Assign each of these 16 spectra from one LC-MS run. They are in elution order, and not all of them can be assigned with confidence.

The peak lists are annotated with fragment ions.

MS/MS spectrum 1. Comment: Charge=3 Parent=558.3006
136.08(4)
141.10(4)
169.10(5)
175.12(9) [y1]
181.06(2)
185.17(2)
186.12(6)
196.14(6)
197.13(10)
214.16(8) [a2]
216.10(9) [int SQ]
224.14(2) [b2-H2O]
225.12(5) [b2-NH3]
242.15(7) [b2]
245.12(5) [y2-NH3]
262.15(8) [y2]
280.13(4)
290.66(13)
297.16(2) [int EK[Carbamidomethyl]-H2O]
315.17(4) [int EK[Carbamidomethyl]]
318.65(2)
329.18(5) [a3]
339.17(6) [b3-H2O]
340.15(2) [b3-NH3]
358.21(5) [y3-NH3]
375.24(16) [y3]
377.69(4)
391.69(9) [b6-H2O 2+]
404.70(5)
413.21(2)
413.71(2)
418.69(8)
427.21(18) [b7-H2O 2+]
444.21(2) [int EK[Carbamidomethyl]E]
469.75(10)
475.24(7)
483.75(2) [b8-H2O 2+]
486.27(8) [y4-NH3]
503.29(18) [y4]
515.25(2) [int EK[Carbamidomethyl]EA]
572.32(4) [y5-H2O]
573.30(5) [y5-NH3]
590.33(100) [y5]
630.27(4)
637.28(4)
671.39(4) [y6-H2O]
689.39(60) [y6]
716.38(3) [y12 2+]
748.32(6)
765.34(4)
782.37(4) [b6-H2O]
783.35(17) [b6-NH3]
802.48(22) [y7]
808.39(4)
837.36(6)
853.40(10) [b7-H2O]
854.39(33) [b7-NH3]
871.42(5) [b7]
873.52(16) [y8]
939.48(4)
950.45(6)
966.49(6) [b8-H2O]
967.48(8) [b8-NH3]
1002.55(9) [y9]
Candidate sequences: {"QLDEK[Carbamidomethyl]EALVSQLSR": 0.35, "QLDE[Carbamidomethyl]KEALVSQLSR": 0.35}

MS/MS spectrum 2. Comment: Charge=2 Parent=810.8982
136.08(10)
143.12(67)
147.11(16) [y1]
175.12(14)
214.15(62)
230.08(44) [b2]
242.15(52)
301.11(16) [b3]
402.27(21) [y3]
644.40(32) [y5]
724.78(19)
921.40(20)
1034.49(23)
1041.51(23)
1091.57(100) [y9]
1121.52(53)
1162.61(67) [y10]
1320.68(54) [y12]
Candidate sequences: {"NDAGTASC[Carbamidomethyl]SIELK[Formyl]VK": 0.85}
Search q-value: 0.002
Species: Mus musculus
Order not shown by the fragments: N1-D2, G4-T5, S7-I10, E11-L12, K13-V14

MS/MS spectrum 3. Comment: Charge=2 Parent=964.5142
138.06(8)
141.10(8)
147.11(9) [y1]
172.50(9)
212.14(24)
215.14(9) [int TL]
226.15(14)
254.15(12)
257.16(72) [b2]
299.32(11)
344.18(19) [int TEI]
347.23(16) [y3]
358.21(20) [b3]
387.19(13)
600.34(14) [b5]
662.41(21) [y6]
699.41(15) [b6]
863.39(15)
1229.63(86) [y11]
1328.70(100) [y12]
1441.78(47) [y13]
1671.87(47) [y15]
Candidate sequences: {"[Carbamidomethyl]-AKTEIVSTDYTTTLTVK": 0.60, "AK[Carbamidomethyl]TEIVSTDYTTTLTVK": 0.10}

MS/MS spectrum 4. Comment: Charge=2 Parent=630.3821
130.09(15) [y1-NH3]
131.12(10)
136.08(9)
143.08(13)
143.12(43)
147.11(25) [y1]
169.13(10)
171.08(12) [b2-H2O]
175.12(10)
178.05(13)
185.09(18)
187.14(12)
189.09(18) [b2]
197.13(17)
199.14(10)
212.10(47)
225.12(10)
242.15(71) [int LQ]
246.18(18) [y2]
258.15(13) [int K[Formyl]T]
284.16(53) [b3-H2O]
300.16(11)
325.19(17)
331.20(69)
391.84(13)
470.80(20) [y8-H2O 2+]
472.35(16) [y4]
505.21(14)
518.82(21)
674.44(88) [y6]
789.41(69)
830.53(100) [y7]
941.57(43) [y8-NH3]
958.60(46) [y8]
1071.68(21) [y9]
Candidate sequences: {"STLQK[Formyl]TTLIVK": 0.90}
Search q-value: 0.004
Species: Mus musculus
Order not shown by the fragments: S1-T2

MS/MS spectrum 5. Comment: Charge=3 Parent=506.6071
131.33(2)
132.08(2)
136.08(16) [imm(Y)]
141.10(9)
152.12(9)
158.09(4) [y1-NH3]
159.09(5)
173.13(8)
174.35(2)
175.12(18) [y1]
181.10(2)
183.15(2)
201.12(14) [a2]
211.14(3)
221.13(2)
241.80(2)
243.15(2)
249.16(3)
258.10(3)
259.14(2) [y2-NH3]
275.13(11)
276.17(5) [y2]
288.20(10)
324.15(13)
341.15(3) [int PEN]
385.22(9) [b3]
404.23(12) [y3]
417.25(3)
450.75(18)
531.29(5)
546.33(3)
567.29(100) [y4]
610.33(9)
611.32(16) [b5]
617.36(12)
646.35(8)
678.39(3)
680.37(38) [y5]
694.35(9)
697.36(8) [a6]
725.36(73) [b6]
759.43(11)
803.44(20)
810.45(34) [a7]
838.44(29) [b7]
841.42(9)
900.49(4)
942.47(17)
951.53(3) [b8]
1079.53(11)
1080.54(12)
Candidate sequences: {"DIRPENIIYQTR": 0.99}
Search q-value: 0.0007
Species: Mus musculus
Peptide ends: one end was not made by the enzyme
Order not shown by the fragments: D1-R3, P4-E5

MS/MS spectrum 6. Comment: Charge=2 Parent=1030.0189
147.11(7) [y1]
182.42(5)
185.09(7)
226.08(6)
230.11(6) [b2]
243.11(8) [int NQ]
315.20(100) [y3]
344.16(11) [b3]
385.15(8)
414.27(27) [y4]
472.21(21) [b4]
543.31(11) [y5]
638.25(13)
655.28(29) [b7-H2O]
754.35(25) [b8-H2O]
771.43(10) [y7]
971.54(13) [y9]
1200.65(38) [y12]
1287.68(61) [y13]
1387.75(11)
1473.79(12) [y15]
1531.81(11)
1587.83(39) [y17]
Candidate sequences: {"[Carbamidomethyl]-ATNQGGSVSGTASLEVEVPAK": 0.70}

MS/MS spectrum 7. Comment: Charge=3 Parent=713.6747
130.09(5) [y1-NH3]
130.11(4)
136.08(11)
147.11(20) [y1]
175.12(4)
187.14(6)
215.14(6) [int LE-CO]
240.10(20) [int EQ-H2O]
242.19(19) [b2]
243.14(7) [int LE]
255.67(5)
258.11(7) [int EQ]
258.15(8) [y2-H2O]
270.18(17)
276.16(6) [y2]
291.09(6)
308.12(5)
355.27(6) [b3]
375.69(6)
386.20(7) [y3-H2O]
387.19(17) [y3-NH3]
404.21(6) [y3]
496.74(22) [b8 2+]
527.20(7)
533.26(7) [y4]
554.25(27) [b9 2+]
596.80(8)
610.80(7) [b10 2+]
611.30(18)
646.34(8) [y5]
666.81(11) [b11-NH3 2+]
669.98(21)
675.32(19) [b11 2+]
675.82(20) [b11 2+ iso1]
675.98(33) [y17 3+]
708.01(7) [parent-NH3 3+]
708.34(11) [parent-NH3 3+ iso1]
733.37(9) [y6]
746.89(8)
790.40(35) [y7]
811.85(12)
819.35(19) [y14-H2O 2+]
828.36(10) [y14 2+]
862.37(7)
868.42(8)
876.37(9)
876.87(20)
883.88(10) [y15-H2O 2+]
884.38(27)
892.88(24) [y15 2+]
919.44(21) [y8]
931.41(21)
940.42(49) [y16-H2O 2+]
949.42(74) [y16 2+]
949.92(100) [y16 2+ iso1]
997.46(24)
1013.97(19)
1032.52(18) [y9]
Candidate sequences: {"IKLEQQVDDLEGSLEQEK with a calcium ion in place of two protons (+37.947 Da); the site is not settled": 0.90}

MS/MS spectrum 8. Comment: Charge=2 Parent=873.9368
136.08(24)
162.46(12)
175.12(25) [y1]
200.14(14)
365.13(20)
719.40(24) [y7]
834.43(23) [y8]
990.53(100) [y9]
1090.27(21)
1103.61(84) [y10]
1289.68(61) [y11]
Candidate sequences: {"VGDDAWIK[Formyl]DTTGTALR": 0.40}

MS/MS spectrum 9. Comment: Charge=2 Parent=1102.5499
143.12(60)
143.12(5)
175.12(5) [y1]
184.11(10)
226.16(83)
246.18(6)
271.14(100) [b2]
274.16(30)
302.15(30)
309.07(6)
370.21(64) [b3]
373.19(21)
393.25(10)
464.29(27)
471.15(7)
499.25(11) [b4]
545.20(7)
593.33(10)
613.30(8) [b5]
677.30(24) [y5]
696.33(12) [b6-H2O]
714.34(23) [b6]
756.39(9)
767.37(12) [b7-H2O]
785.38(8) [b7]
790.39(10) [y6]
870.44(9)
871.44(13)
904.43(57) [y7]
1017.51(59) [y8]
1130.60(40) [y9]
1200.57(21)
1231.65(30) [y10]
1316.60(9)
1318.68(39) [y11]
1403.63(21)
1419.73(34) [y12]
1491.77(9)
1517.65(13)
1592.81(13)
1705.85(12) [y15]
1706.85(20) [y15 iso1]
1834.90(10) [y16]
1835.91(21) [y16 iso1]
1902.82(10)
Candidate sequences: {"[Carbamidomethyl]-VNVENTATSTILNINEC[Carbamidomethyl]VR": 0.75}

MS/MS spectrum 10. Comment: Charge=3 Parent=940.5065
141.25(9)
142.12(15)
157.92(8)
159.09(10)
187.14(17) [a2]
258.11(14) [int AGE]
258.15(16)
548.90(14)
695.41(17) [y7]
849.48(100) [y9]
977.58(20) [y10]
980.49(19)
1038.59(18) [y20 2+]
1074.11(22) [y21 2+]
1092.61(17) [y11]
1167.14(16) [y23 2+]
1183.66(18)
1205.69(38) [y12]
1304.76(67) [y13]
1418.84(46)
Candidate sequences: {"LTNSAGEATETLN[Deamidated]VIVLDKPGPPTGPVK": 0.75}

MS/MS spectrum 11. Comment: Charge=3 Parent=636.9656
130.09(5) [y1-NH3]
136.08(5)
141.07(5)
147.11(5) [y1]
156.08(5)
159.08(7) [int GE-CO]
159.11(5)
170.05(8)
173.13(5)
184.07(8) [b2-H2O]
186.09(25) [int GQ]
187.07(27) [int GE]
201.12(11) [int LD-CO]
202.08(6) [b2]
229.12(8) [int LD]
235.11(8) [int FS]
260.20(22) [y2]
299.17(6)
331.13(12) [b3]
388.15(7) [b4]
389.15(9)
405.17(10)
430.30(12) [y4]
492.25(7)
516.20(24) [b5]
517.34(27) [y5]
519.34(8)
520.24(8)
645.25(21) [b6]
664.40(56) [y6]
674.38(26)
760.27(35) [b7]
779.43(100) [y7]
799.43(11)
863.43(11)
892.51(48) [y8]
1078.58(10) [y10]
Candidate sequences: {"[Carbamidomethyl]-SGEGQEDAGELDFSGLLK": 0.75}

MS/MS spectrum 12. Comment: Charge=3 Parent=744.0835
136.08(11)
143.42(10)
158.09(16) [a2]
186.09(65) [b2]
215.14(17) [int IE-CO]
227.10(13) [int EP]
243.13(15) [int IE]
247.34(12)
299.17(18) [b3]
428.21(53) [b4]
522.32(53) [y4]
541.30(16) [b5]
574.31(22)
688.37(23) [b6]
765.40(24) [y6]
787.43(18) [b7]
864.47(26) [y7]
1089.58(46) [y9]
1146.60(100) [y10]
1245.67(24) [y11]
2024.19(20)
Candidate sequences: {"[Carbamidomethyl]-AGIEIFVVVVGPQVNEPHIR": 0.75}

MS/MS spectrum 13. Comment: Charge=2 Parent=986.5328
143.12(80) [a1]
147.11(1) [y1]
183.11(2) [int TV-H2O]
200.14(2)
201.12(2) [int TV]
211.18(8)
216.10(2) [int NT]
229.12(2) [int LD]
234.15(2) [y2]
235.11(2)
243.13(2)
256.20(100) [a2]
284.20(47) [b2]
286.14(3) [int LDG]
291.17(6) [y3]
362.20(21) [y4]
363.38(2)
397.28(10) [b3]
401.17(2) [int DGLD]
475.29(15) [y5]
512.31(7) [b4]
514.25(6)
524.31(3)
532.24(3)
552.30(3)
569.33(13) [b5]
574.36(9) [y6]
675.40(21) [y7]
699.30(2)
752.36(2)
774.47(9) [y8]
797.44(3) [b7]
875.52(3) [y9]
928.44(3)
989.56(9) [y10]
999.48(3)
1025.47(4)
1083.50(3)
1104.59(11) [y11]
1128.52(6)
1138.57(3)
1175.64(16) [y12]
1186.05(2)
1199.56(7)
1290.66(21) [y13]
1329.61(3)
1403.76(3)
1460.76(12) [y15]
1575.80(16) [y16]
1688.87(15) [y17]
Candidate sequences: {"[Carbamidomethyl]-IILDGLDADNTVTVIAGSK": 0.55}

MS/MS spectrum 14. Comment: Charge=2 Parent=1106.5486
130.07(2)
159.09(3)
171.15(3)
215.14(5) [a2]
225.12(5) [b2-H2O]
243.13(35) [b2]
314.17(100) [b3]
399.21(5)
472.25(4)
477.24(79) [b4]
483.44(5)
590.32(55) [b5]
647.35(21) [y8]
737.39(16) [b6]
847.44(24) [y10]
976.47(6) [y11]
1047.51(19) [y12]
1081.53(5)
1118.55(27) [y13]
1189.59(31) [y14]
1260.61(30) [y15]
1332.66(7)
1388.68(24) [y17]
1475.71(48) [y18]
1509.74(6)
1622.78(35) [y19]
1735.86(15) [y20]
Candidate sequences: {"[Formyl]-TLAYLFSGAAAAAEAESGGGGGKK": 0.90}
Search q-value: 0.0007
Species: Mus musculus
Order not shown by the fragments: T1-L2, G8-A9, A15-E16, S17-K24

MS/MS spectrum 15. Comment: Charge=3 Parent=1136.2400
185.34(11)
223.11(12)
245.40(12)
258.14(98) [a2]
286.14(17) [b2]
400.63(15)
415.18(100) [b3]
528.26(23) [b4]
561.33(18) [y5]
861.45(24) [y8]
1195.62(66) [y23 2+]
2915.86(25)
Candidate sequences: {"[Carbamidomethyl]-DIEIGDGFLPVC[Carbamidomethyl]SLGPGQVGHLNLGQDVSSLR": 0.40}

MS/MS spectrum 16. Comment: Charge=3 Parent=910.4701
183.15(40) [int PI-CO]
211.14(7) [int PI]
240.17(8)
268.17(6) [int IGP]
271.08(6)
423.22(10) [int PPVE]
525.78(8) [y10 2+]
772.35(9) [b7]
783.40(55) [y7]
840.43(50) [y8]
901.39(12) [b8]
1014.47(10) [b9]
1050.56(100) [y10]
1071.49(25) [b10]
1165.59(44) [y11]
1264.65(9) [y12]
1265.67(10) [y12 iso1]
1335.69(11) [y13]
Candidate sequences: {"[Carbamidomethyl]-FGC[Carbamidomethyl]GPPVEIGPILAVDPLGPPTSPER": 0.30}

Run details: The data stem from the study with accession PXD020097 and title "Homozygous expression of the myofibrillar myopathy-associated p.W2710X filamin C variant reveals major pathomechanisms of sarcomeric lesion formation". Sample origin: Mus musculus. The sample: material: soleus muscle fiber sarcoplasm, laser-microdissected; extract: tryptic digest. Digestion enzyme: trypsin. The data come from Q Exactive.